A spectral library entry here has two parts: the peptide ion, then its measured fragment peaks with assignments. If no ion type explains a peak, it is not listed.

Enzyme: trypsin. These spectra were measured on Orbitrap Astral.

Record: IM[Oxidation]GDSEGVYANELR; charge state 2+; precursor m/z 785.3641
175.119  15 y1
197.128  20 b2-64
205.064  20 internal M[Oxidation]G
261.126  44 b2
288.202  22 y2
318.147  8 b3
320.090  19 internal M[Oxidation]GD
369.176  4 b4-64
407.122  6 internal M[Oxidation]GDS
433.174  14 b4
531.288  16 y4
585.249  7 b6-64
602.324  29 y5
728.819  4 y13^2
753.363  17 precursor-64^2
765.387  73 y6
864.454  11 y7
921.477  57 y8
1050.518  25 y9
1137.550  41 y10
1252.585  9 y11
1291.598  6 y12-18
1309.598  100 y12
Assignment confidence: firm

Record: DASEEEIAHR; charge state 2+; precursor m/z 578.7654
159.076  100 a2
175.118  82 y1
187.071  71 b2
274.103  40 b3
312.177  47 y2
383.215  88 y3
485.733  55 y8^2
496.299  61 y4
625.340  59 y5
754.383  95 y6
970.457  66 y8
Assignment confidence: firm

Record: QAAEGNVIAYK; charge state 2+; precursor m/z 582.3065
129.102  24 y1-18
130.086  21 y1-17
136.076  30 imm(Y)
147.113  39 y1
172.108  46 a2
173.092  13 internal AE-28
182.092  16 b2-18
183.076  17 b2-17
200.103  21 b2
201.087  28 internal AE
271.139  22 b3
310.176  32 y2
381.213  63 y3
382.171  17 b4-18
400.184  17 b4
494.297  25 y4
553.234  14 b6-18
573.300  100 precursor-18^2
652.305  19 b7-18
653.288  29 b7-17
764.431  54 y7
836.427  18 b9-18
893.472  15 y8
964.508  27 y9
Assignment confidence: firm

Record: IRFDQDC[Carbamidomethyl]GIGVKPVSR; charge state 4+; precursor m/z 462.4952
120.081  42 imm(F)
133.043  14 imm(C(cam))
175.119  22 y1
229.639  11 y4^2
253.165  20 b2-17
262.151  10 y2
266.647  11 b4^2
270.192  16 b2
293.687  12 y5^2
371.731  34 y7^2
395.199  18 y14^4
419.202  16 internal RFD
428.273  24 y8^2
456.784  40 y9^2
458.271  100 y4
532.287  48 b4
536.799  24 y10^2
586.366  38 y5
594.311  27 y11^2
649.828  21 y12-17^2
742.456  28 y7
775.374  18 b6
Assignment confidence: firm